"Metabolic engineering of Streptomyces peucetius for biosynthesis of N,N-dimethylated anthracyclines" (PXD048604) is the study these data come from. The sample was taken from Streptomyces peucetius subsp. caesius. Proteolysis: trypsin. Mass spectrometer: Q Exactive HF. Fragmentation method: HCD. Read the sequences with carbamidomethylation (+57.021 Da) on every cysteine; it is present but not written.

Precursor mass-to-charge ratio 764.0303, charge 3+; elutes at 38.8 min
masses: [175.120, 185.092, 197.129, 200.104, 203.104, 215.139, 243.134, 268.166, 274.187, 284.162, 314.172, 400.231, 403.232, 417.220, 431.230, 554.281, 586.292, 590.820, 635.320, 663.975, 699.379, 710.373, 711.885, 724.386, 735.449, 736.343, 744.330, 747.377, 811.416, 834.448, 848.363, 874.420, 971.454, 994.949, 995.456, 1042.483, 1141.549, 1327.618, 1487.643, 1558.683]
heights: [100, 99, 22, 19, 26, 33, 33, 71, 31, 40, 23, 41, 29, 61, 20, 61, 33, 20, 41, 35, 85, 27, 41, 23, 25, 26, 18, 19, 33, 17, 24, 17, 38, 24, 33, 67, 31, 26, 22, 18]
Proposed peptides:
- TTVPGLYACGEVACTGVHGANR: 99%
Formula: C95H152N30O32S2 | Intensity explained: 58% | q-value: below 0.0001 | Species: Streptomyces peucetius | Observed mass: 2289.069 Da
Peaks accounted for: 175.120 y_1; 185.092 b_2-18; 197.129 VP internal; 203.104 b_2; 268.166 PGL internal; 284.162 b_3-18; 417.220 y_4; 431.230 PGLY internal; 554.281 y_5; 710.373 y_7; 744.330 y_14^2; 811.416 y_8; 971.454 y_9; 994.949 y_19^2; 995.456 y_19^2 M+1; 1042.483 y_10; 1141.549 y_11; 1327.618 y_13; 1487.643 y_14; 1558.683 y_15